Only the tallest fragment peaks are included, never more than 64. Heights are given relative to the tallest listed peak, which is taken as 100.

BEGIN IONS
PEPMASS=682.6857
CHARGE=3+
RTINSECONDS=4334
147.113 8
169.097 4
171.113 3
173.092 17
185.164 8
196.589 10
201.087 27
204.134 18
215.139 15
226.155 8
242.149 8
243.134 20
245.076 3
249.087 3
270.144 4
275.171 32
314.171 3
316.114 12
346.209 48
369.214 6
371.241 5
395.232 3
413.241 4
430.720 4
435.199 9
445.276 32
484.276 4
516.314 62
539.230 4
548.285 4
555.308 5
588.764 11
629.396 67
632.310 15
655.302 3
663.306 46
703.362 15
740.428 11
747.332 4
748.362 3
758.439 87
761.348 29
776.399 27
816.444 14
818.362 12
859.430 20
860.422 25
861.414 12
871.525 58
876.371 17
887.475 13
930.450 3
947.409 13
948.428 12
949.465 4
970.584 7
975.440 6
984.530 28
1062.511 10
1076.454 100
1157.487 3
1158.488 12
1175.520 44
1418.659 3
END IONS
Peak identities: y1 = 147.11, y2 = 204.13, y3 = 275.17, y4 = 346.21, y5 = 445.28, y6 = 516.31, y7 = 629.40, y8 = 758.44, y9 = 871.53, y10 = 970.58, b2 = 201.09, b3 = 316.11, b6 = 655.30, b7 = 818.36, b8 = 947.41, b9 = 1076.45, b10 = 1175.52, y8-H2O = 740.43, b10-NH3 = 1158.49, a2 = 173.09, int. AV = 171.11, int. IE-CO = 215.14, int. PK = 226.16, int. AVA = 242.15, int. IE = 243.13, int. ED = 245.08, int. EIA = 314.17, int. EIAV = 413.24, int. PKNYEE = 761.35
Putative peptide: AEDPKNYEEVIEIAVAAGK (confidence 99%)
Modifications: none | Elemental formula: C90H144N22O32 | Matched intensity: 68% | Bond coverage: 15 of 18 | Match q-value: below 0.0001 | Order taken from the database: A1-E2, P4-N6

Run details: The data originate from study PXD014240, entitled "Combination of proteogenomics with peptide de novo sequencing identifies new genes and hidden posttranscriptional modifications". Sample: Sordaria macrospora. Sample conditions: strain: R19027 (wild type); genotype: wild type; genome: PRJNA391581; material: mycelium; time: 7 days; medium: BMM liquid medium; method: trypsin digestion, pH 8. The digestion used trypsin.